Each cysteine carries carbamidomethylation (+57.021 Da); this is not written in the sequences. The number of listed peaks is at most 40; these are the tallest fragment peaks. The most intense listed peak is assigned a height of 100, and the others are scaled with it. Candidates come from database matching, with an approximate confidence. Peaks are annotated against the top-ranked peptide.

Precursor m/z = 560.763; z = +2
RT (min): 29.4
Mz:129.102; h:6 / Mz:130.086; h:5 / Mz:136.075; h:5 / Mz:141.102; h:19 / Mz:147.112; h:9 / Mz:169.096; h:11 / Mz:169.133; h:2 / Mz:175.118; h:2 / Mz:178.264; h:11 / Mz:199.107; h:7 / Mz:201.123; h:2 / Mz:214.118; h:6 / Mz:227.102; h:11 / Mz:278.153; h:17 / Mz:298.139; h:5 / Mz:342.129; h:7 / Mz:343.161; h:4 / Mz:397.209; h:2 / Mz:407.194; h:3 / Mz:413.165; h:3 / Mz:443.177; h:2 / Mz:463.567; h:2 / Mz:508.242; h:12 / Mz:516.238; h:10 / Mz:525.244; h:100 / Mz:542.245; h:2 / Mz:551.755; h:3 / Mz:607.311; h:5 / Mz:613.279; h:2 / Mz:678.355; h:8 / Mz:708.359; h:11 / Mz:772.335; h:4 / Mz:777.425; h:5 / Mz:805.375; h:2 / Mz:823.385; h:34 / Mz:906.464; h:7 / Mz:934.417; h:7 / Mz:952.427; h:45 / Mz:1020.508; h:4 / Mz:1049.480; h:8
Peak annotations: 147.11 y(1), 278.15 y(2), 407.19 y(3), 508.24 y(4), 607.31 y(5), 708.36 y(6), 823.39 y(7), 952.43 y(8), 1049.48 y(9), 525.24 y(9)++, 169.10 b(2), 298.14 b(3), 413.17 b(4), 613.28 b(6), 129.10 y(1)-H2O, 130.09 y(1)-NH3, 805.38 y(7)-H2O, 934.42 y(8)-H2O, 516.24 y(9)-H2O++, 141.10 a(2), 551.76 precursor-H2O++, 199.11 int PE-CO, 201.12 int TV, 227.10 int PE, 342.13 int PED, 443.18 int PEDT, 542.25 int PEDTV
Interpretation: APEDTVTEMK
Estimated probability: 99%
PTMs: none
Chemical formula: C46H77N11O19S
Share of listed intensity explained: 85%
Bonds covered: 9 of 9
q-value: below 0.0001
From protein: Microtubule associated protein 1A (MAP1A, A0A096NSP2)
Position in protein: 1525-1534
Precursor neutral mass: 1119.511 Da
Order taken from the database: none
Probably co-isolated: VNEVNQFAAK/2 at m/z 560.29, with 214.12 b(2), 343.16 b(3), 678.36 y(6), 777.43 y(7), 906.46 y(8), 1020.51 y(9)

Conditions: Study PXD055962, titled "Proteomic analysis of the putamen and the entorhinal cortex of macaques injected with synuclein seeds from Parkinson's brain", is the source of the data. Enzymatic digestion was performed using trypsin. Fragment spectra were generated by HCD and measured on Orbitrap Fusion Lumos.